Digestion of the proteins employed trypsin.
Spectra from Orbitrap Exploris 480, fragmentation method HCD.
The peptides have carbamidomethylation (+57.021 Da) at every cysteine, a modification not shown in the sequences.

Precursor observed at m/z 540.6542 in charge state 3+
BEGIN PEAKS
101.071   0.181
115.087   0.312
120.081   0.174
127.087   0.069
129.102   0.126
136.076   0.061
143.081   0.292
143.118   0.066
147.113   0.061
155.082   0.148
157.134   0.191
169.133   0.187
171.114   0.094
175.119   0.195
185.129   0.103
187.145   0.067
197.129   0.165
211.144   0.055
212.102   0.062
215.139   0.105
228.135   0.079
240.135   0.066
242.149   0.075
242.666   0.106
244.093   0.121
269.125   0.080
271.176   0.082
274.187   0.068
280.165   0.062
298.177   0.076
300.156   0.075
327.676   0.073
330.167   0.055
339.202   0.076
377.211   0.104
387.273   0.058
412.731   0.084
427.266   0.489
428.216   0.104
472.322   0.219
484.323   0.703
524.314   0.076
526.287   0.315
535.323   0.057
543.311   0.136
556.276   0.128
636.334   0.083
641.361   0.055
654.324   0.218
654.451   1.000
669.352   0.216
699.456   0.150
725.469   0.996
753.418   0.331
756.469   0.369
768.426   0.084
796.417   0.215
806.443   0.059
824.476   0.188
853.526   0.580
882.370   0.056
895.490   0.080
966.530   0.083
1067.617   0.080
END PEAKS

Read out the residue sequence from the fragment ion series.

The precursor m/z of 540.6542 at charge 3+ translates to a neutral mass of 1618.941 Da.

y series, C-terminal residue first, counted from water plus a proton (19.018):
y1 175.119: +156.101 = R
y2 274.187: +99.068 = V
y3 387.273: +113.086 = L/I
y4 484.323: +97.050 = P
y 725.469: +241.146 = a gap consistent with L/I + Q
y 1067.617: +342.148 = an unassigned stretch
MH+ minus the last y ion: 552.33 = an unassigned stretch

b series | from N-terminus | start H+ (1.007):
b2 143.081: +142.074 = possibly A + A
b3 240.135: +97.054 = P
b4 339.202: +99.067 = V
b 796.417: +457.215 = an unassigned stretch
b 895.490: +99.073 = V
b 966.530: +71.040 = A

Joining the ladders at b 339.202 and y 1067.617: 214.14 = a gap consistent with L/I + T
Joining the ladders at b 796.417 and y 1067.617: 243.08 = a gap consistent with D + Q, or E + N
Joining the ladders at b 966.530 and y 484.323: 170.10 = a gap consistent with A + V, or G + L/I

Result: (142.074 Da)PV(214.14 Da)(243.08 Da)VA(170.10 Da)PLVR, incomplete where a mass is shown. I and L are not distinguished.

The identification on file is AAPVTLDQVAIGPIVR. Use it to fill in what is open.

142.074 = AA (calculated 142.074)
214.14 = TL (calculated 214.132)
243.08 = DQ (calculated 243.086)
170.10 = IG (calculated 170.106)
Whole peptide: calculated 1618.941 Da, measured 1618.941.

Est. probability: 99%
Assigned peaks: 101.07 immonium Q; 115.09 a2; 143.08 b2; 175.12 y1; 240.14 b3; 242.15 int(AIG); 242.67 y4(2+); 271.18 y5(2+); 274.19 y2; 280.17 int(PVT-H2O); 298.18 int(PVT); 330.17 int(TLD); 339.20 b4; 387.27 y3; 484.32 y4; 524.31 y5-NH3; 526.29 int(PVTLD); 535.32 b6-H2O; 725.47 y7; 768.43 a8; 796.42 b8; 895.49 b9; 966.53 b10; 1067.62 y10